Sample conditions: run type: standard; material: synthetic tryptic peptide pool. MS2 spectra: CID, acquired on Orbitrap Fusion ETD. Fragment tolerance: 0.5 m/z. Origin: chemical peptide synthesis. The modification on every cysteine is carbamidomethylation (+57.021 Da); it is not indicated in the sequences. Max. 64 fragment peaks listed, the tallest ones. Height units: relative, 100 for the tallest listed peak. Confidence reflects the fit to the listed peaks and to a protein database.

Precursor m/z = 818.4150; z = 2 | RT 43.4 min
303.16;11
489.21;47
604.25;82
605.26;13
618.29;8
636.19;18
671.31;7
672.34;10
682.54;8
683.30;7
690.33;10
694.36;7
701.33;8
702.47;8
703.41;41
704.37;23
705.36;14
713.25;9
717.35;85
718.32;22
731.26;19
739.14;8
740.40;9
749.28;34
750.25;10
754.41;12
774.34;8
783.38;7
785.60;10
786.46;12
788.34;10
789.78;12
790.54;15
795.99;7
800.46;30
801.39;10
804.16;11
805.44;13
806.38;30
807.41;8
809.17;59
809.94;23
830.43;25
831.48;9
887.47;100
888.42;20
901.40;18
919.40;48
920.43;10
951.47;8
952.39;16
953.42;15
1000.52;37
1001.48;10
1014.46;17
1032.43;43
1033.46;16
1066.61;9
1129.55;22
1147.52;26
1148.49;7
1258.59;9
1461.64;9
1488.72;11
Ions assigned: 303.16 [y2] | 489.21 [y4] | 604.25 [y5] | 717.35 [y6] | 830.43 [y7] | 887.47 [y8] | 1000.52 [y9] | 1129.55 [y10] | 1258.59 [y11] | 694.36 [y12 2+] | 1488.72 [y13] | 636.19 [b5] | 749.28 [b6] | 806.38 [b7] | 919.40 [b8] | 1032.43 [b9] | 1147.52 [b10] | 1461.64 [b13] | 618.29 [b5-H2O] | 731.26 [b6-H2O] | 788.34 [b7-H2O] | 901.40 [b8-H2O] | 1014.46 [b9-H2O] | 809.17 [prec-H2O 2+] | 605.26 [y5 M+1] | 718.32 [y6 M+1] | 750.25 [b6 M+1] | 807.41 [b7 M+1] | 831.48 [y7 M+1] | 888.42 [y8 M+1] | 920.43 [b8 M+1] | 1001.48 [y9 M+1] | 1033.46 [b9 M+1] | 1148.49 [b10 M+1]
Rank 1: FTEEELGLLDVSQR
Chance of being right: 0.85
Next best: other, probability 0.15
Mods: none | Chemical formula: C71H114N18O26 | Calculated mass: 1634.8152 Da | Precursor error: +0.2 ppm | Share of listed intensity explained: 70% | Observed mass: 1634.815 Da